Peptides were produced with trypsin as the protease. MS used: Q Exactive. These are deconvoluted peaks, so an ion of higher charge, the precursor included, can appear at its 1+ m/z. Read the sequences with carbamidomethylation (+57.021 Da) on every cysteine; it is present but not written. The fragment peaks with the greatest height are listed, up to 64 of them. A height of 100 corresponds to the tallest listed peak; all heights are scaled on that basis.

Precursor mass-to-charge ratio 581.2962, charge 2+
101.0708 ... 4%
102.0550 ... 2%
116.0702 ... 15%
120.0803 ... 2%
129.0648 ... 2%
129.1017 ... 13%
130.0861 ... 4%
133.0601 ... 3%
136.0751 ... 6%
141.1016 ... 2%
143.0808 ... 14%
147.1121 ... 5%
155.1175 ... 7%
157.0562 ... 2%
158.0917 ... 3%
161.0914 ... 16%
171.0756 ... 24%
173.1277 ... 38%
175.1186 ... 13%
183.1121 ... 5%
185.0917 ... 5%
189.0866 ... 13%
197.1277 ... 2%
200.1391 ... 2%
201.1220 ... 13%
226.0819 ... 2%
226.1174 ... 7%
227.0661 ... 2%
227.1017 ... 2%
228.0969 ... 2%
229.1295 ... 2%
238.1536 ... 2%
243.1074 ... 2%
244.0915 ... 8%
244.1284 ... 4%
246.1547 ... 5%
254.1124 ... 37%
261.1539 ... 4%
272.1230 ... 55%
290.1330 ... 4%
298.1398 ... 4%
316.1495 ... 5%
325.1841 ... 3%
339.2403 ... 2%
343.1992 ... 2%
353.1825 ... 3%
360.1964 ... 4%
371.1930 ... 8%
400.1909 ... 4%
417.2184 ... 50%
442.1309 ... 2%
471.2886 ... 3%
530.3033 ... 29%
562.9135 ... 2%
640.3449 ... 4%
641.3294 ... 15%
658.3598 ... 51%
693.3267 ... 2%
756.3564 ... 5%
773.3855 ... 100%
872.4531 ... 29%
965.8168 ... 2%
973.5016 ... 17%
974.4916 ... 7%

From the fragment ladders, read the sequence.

From precursor m/z 581.2962 and charge 2+, the neutral mass comes to 1160.578 Da.

y series, C-terminal end first, starting from the mass of water plus a proton (19.018):
y1 175.1186: +156.1008 = R
y2 246.1547: +71.0361 = A
y3 360.1964: +114.0417 = N
y4 417.2184: +57.0220 = G
y5 530.3033: +113.0849 = L/I
y6 658.3598: +128.0565 = Q
y7 773.3855: +115.0257 = D
y8 872.4531: +99.0676 = V
y9 973.5016: +101.0485 = T
From: last y ion; to: whole peptide (MH+); difference: 188.08 = a gap consistent with S + T

b-ion series, N-terminus onward, starting at 1.007 (a proton):
b2 189.0866: +188.0793 = a gap consistent with G + M, or S + T
b3 290.1330: +101.0464 = T

Partial sequence: {188.0793}TVDQLGNAR. L = Leu or Ile.

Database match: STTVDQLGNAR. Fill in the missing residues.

Gap 188.0793 -> ST (188.080)
Its calculated mass is 1160.579 Da, and the precursor gives 1160.578.

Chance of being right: 0.99
Fragment matches:
y1	175.1186
y2	246.1547
y3	360.1964
y4	417.2184
y5	530.3033
y6	658.3598
y7	773.3855
y8	872.4531
y9	973.5016
b2	189.0866
b3	290.1330
y1-NH3	158.0917
y2-NH3	229.1295
y4-NH3	400.1909
y6-NH3	641.3294
y7-NH3	756.3564
b2-H2O	171.0756
b3-H2O	272.1230
b4-H2O	371.1930
a2	161.0914
int. TV-CO	173.1277
int. TV-H2O	183.1121
int. TV	201.1220
int. GNA	243.1074
int. DQ	244.0915
int. TVD-H2O	298.1398
int. TVD	316.1495
immonium Q	101.0708